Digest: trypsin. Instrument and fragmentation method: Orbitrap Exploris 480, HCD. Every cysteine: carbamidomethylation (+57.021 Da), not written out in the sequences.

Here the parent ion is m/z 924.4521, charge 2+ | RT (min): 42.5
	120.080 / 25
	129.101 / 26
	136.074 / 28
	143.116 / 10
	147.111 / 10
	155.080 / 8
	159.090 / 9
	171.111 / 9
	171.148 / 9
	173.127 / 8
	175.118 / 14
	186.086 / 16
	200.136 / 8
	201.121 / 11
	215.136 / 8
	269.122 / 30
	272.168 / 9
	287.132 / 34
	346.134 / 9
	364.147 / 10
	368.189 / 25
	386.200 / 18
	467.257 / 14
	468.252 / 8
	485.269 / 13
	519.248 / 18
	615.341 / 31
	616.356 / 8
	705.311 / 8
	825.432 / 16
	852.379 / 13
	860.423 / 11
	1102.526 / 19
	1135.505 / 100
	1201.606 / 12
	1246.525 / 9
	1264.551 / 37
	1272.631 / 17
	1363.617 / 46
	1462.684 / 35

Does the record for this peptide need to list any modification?
Modifications to report: none.

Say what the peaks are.
F immonium = 120.080 | W immonium = 159.090 | int. TV-CO = 173.127 | y1 = 175.118 | b2 = 186.086 | int. TV = 201.121 | b3-H2O = 269.122 | b3 = 287.132 | b4-H2O = 368.189 | b4 = 386.200 | b5-H2O = 467.257 | b5 = 485.269 | y4 = 519.248 | y6 = 705.311 | y7 = 852.379 | y9 = 1135.505 | y10 = 1264.551 | y11 = 1363.617 | y12 = 1462.684

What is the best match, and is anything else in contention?
ANTVVVEPWFADENTR
Certainty: confident

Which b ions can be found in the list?
b2, b3, b4 and b5.

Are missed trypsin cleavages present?
None present.

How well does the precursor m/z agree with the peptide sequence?
A theoretical m/z of 924.4498 puts the error at +2.5 ppm.